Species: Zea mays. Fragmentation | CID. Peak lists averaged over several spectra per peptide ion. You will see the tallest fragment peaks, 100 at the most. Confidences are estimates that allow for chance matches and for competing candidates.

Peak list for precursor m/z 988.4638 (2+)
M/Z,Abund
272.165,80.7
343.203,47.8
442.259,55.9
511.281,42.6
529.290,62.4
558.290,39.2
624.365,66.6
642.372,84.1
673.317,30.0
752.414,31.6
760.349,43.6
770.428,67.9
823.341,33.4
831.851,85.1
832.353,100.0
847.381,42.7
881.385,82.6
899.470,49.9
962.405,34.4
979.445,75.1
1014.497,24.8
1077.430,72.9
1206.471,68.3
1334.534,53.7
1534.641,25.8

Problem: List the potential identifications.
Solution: TLVQSLQEDDSSDNTAPR
ID confidence: near certain

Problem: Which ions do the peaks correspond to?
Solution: y2 272.165, y3 343.203, b4 442.259, b5-18 511.281, b5 529.290, y5 558.290, b6-18 624.365, b6 642.372, y6 673.317, b7-18 752.414, y7 760.349, b7 770.428, y15-17(2+) 823.341, y15(2+) 831.851, y15(2+) 13C 832.353, y8 847.381, y16(2+) 881.385, b8 899.470, y9 962.405, prec-18(2+) 979.445, b9 1014.497, y10 1077.430, y11 1206.471, y12 1334.534, y14 1534.641

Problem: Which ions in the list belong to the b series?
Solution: b4, b5, b6, b7, b8 and b9.

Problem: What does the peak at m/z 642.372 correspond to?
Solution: The peak at m/z 642.372 is the ion b6, which here means the first 6 residues (TLVQSL), charge 1+.